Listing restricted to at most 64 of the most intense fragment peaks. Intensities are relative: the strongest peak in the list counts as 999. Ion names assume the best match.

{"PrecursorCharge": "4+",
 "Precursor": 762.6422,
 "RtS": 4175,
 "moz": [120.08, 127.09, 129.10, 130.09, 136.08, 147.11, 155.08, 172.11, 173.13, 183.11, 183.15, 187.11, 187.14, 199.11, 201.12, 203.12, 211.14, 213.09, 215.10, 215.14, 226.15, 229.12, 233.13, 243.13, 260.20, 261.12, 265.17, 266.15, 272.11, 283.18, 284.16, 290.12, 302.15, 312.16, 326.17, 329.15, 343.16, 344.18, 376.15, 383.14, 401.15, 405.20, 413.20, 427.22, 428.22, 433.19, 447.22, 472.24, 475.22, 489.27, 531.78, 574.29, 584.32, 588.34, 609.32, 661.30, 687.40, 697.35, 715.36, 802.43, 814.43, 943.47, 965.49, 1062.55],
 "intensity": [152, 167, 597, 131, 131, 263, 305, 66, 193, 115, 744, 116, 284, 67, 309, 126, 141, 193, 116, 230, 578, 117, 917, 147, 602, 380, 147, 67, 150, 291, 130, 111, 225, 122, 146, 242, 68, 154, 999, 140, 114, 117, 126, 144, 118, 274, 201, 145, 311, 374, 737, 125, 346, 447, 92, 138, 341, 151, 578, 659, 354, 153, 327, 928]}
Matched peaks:
147.11	y1
260.20	y2
489.27	y4
588.34	y5
687.40	y6
802.43	y7
965.49	y8
1062.55	y9
531.78	y9++
155.08	b2
283.18	b3
584.32	b6
715.36	b7
814.43	b8
943.47	b9
472.24	b9++
129.10	y1-H2O
130.09	y1-NH3
265.17	b3-H2O
266.15	b3-NH3
697.35	b7-H2O
127.09	a2
173.13	int. TV-CO
183.11	int. TV-H2O
183.15	int. PI-CO
187.11	int. DV-CO
187.14	int. TL-CO
199.11	int. TP
201.12	int. TV
211.14	int. PI
215.10	int. DV
215.14	int. TL
226.15	int. PK
229.12	int. VE
233.13	int. PY-CO
243.13	int. LE
261.12	int. PY
272.11	int. GMT-H2O
290.12	int. GMT
326.17	int. TLE-H2O
329.15	int. VND
343.16	int. NDL
344.18	int. TLE
376.15	int. PYD
428.22	int. DVVN
433.19	int. PGFM
475.22	int. MTLE
574.29	int. PYDVV
661.30	int. PGFMVE
120.08	F immonium
136.08	Y immonium
ID: GPKPGFMVEGMTLETVTPIPYDVVNDLK
Probability: 0.99
Could also be: -
Modified residues: none
Elemental formula: C138H219N31O42S2
Monoisotopic mass: 3046.5395 Da
Share of listed intensity explained: 90%
Cleavages seen: 14 of 27
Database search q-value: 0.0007
Neutral mass: 3046.540 Da
Order taken from the database: G1-P2, P4-F6, G10-I19, N25-D26

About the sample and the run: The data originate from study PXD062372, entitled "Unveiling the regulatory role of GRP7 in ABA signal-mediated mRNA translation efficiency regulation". The sample was obtained from Arabidopsis thaliana. Proteins were proteolysed with trypsin. The spectra were recorded with HCD fragmentation.